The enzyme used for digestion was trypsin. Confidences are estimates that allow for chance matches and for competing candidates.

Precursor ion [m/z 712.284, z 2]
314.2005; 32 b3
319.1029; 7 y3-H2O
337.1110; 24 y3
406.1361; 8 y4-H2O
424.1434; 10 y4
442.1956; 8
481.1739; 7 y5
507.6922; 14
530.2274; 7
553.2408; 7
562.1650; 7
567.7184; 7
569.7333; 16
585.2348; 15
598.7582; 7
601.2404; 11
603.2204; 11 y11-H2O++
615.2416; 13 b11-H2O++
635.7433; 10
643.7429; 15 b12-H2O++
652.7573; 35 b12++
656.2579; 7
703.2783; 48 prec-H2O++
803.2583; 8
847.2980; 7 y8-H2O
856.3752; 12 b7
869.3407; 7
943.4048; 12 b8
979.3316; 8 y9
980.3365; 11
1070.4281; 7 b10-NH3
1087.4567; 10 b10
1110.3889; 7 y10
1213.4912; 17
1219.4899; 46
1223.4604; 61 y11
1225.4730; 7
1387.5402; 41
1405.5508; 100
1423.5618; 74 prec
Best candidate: TVLMNHC[+57.0215]SGSC[+57.0215]GT (99%)
Modified residues: carbamidomethylation on C7 and carbamidomethylation on C11
Cleavages seen: 8 of 12
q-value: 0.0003
Protein: Mucin-2 (MUC2, Q02817)
Protein's organism: Homo sapiens
Residues whose order the peaks leave open: T1-V2, N5-C7, C11-G12